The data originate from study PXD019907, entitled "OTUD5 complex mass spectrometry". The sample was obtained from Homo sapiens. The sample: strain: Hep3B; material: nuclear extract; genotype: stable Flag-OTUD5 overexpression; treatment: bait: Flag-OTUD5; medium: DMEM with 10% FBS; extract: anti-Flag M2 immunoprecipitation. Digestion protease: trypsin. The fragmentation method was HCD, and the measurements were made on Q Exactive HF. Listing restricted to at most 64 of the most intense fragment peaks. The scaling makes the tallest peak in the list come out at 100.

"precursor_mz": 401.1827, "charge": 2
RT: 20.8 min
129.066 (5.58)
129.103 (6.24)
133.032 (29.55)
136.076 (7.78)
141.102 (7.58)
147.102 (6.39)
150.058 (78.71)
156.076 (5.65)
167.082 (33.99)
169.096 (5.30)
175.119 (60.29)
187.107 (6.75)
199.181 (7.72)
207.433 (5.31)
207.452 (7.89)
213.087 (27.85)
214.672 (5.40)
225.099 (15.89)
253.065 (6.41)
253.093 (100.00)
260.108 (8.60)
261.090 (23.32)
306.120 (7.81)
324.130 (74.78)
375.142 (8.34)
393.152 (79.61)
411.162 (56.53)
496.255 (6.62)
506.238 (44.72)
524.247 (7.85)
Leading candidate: DHASIQM, 98%
Mods: none | Molecular formula: C32H52N10O12S | Calculated monoisotopic mass: 800.3487 Da | Precursor error: +2.7 ppm | Cleavages seen: 5 of 6 | Protein match: Small ribosomal subunit protein eS21 (RPS21, P63220) | Residues: 28-34 | Organism: Homo sapiens | Observed mass: 800.351 Da | Cleavage: one end was not made by the enzyme | Order taken from the database: D1-H2
Fragment assignments:
150.06,y1
253.09,b2
324.13,b3
411.16,b4
524.25,b5
260.11,y2-H2O
261.09,y2-NH3
306.12,b3-H2O
393.15,b4-H2O
506.24,b5-H2O
225.10,a2
496.26,a5